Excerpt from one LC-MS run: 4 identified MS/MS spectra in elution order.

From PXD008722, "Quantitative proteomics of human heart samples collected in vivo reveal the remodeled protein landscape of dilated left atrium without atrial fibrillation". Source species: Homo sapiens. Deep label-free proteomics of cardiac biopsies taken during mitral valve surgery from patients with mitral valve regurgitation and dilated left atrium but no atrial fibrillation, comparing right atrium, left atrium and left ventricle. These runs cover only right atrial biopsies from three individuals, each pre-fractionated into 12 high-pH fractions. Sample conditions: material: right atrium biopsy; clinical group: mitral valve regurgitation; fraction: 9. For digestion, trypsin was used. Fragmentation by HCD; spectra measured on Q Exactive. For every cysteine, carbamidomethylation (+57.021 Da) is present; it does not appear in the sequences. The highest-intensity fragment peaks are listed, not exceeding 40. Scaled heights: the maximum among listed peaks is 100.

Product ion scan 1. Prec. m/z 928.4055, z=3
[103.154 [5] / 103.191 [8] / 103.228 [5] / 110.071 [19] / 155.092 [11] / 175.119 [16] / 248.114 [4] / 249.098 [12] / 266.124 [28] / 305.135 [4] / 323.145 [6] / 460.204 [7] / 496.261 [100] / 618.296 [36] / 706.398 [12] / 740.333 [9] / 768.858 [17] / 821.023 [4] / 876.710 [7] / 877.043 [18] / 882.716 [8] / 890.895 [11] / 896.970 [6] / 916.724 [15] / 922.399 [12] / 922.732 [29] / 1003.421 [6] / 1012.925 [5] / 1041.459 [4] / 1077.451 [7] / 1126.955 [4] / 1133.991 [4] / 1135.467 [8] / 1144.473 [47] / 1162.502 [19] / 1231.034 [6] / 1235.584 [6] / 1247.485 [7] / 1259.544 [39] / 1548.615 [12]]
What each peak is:
  110.071 immonium H
  175.119 y1
  248.114 b2-H2O
  249.098 b2-NH3
  266.124 b2
  305.135 b3-H2O
  323.145 b3
  460.204 b4
  496.261 y4
  618.296 y10²⁺
  768.858 y13²⁺
  821.023 y21³⁺
  882.716 y23³⁺
  890.895 y15²⁺
  922.399 precursor-H2O³⁺
  922.732 precursor-NH3³⁺
  1003.421 b9
  1012.925 y17²⁺
  1077.451 y18²⁺
  1133.991 y19²⁺
  1135.467 b20-H2O²⁺
  1144.473 b20²⁺
  1162.502 y20²⁺
  1231.034 y21²⁺
  1235.584 y10
  1247.485 b11
  1259.544 y22²⁺
  1548.615 b14
Ranking:
1) HQGHGIEEDEDVSDGHHHRDPSHR [0.90]
Modifications: none
Share of listed intensity explained: 82%
Species: Homo sapiens
Neutral mass: 2782.195 Da

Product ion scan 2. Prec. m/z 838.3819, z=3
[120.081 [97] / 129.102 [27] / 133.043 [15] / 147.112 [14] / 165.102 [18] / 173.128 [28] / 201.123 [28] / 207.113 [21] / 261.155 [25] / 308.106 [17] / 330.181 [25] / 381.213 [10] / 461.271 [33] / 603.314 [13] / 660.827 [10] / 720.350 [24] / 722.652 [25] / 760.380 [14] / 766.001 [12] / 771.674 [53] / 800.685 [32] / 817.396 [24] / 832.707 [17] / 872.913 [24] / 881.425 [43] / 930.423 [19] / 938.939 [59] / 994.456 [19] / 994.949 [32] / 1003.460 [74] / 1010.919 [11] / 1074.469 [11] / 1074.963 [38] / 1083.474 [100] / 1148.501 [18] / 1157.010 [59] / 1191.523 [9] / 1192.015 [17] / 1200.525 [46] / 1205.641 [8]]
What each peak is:
  120.081 immonium F
  129.102 y1-H2O
  133.043 immonium C(cam)
  147.112 y1
  173.128 a2
  201.123 b2
  261.155 y2
  308.106 internal FC
  330.181 b3-H2O
  461.271 y4
  603.314 y11²⁺
  660.827 y12²⁺
  720.350 y7
  722.652 y19³⁺
  760.380 y14²⁺
  771.674 y20³⁺
  800.685 y21³⁺
  817.396 y15²⁺
  832.707 precursor-NH3³⁺
  872.913 y16-NH3²⁺
  881.425 y16²⁺
  930.423 y17-NH3²⁺
  938.939 y17²⁺
  994.456 y18-H2O²⁺
  994.949 y18-NH3²⁺
  1003.460 y18²⁺
  1074.469 y19-H2O²⁺
  1074.963 y19-NH3²⁺
  1083.474 y19²⁺
  1148.501 y20-NH3²⁺
  1157.010 y20²⁺
  1191.523 y21-H2O²⁺
  1192.015 y21-NH3²⁺
  1200.525 y21²⁺
Ranking:
1) LSFCEDQNAQDRNSKGSDSLNK [0.99]
Modifications: only the fixed ones
Share of listed intensity explained: 93%
Species: Homo sapiens
Neutral mass: 2512.124 Da

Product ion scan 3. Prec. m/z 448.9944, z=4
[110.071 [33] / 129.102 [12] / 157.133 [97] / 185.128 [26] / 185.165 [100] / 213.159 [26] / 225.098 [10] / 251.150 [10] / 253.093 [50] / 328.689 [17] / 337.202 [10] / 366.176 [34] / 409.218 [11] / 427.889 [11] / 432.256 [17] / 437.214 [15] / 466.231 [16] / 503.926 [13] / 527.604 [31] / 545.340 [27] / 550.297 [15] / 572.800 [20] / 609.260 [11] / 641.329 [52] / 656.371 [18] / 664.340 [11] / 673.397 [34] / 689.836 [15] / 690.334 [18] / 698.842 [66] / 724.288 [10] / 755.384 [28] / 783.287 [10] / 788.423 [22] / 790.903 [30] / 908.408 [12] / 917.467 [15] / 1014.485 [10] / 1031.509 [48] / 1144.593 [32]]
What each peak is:
  110.071 immonium H
  129.102 y1-H2O
  157.133 internal LA-CO
  185.128 internal LA
  185.165 a2
  213.159 b2
  225.098 internal DH-CO
  251.150 internal HL
  253.093 internal DH
  328.689 y5-NH3²⁺
  337.202 y5²⁺
  366.176 internal IDH
  427.889 y10³⁺
  432.256 y3
  437.214 internal AIDH
  466.231 y11³⁺
  503.926 y12³⁺
  527.604 y13³⁺
  545.340 y4
  572.800 y9²⁺
  641.329 y10²⁺
  656.371 y5-NH3
  673.397 y5
  689.836 y11-H2O²⁺
  690.334 y11-NH3²⁺
  698.842 y11²⁺
  755.384 y12²⁺
  788.423 y6
  790.903 y13²⁺
  917.467 y7
  1014.485 y8-NH3
  1031.509 y8
  1144.593 y9
Ranking:
1) VLAIDHLNEDQLREK [0.99]
Modifications: none
Share of listed intensity explained: 92%
Species: Homo sapiens
Neutral mass: 1791.948 Da

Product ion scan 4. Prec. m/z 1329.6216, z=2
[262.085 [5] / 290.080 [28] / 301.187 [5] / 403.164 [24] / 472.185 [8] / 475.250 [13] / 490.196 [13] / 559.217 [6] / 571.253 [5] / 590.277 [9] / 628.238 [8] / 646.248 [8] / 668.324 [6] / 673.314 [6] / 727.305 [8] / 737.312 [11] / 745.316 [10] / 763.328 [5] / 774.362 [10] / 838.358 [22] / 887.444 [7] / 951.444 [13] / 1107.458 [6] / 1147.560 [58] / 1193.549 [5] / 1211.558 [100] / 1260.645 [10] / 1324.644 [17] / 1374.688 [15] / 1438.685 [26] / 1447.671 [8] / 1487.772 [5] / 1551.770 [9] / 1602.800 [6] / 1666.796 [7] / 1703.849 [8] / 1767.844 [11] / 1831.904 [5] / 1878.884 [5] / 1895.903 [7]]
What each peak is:
  262.085 a2
  290.080 b2
  301.187 y3
  403.164 b3
  472.185 b4-H2O
  475.250 y5
  490.196 b4
  559.217 b5-H2O
  590.277 y6
  646.248 b6-H2O
  673.314 y7-CH4SO
  737.312 y7
  745.316 b7-H2O
  763.328 b7
  774.362 y8-CH4SO
  838.358 y8
  887.444 y9-CH4SO
  951.444 y9
  1107.458 b10
  1147.560 y11-CH4SO
  1193.549 y11-H2O
  1211.558 y11
  1260.645 y12-CH4SO
  1324.644 y12
  1374.688 y13-CH4SO
  1438.685 y13
  1447.671 b13
  1487.772 y14-CH4SO
  1551.770 y14
  1602.800 y15-CH4SO
  1666.796 y15
  1703.849 y16-CH4SO
  1767.844 y16
  1831.904 y17-CH4SO
  1878.884 y17-NH3
  1895.903 y17
Ranking:
1) CELSSSVQTDINLPYLTM[Oxidation]DSSGPK [0.99]
Modifications: oxidation on M18
Share of listed intensity explained: 95%
Species: Homo sapiens
Neutral mass: 2657.229 Da